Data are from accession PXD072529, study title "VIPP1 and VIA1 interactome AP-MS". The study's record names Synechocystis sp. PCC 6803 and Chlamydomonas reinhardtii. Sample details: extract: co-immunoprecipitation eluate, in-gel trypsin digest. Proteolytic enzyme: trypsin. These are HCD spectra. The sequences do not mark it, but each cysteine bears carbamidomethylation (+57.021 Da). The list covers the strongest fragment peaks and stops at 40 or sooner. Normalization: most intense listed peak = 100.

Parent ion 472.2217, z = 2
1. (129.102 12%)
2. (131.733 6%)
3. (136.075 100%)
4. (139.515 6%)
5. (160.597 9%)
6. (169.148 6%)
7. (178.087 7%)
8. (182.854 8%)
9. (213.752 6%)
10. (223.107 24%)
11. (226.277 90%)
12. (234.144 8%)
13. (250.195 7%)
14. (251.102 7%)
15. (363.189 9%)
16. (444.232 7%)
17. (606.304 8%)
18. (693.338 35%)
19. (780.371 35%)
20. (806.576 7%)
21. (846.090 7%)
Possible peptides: {"YSSSGVESK": "99%"}
PTMs: none; Precursor error: -0.6 ppm; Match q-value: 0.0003; Protein match: 38 kDa ribosome-associated protein (Rap38, Q6Y682); Neutral mass: 942.429 Da
What each peak is:
- immonium Y, 136.075
- y8, 780.371
- y7, 693.338
- a2, 223.107
- y1-H2O, 129.102
- y3, 363.189
- y2, 234.144
- y6, 606.304
- b2, 251.102